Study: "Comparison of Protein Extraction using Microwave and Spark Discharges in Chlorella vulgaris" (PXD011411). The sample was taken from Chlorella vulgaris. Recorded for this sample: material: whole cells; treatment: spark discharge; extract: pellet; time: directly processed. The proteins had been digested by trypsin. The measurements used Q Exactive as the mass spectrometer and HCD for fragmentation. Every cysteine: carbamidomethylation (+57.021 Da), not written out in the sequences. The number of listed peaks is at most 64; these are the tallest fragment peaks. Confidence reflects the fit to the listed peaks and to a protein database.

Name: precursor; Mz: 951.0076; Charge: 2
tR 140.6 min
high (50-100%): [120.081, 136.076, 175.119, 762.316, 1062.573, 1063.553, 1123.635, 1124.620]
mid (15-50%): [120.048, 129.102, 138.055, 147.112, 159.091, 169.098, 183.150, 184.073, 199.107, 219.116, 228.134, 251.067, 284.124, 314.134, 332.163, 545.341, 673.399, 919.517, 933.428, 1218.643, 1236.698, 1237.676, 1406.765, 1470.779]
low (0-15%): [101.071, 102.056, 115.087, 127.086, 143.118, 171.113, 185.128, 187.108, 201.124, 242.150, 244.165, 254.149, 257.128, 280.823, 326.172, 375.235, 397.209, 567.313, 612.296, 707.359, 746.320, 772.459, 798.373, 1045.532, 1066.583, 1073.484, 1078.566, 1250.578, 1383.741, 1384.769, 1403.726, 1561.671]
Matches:
1. LAM[+15.9949]VSM[+15.9949]LGFFVQGIVTR (prob. 99%)
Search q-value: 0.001
Protein: Chlorophyll a-b binding protein, chloroplastic (D9Q98_001761, A0A9D4Z099)
Protein's organism: Chlorella vulgaris
Order taken from the database: L1-A2, M6-L7, G8-V11, G13-I14, V15-T16
Peaks accounted for: y1 (175.119), y3 (375.235), y5 (545.341), y6 (673.399), y10 (1123.635), y12 (1383.741), y13 (1470.779), b2 (185.128), b3 (332.163), immonium Q (101.071), immonium F (120.081)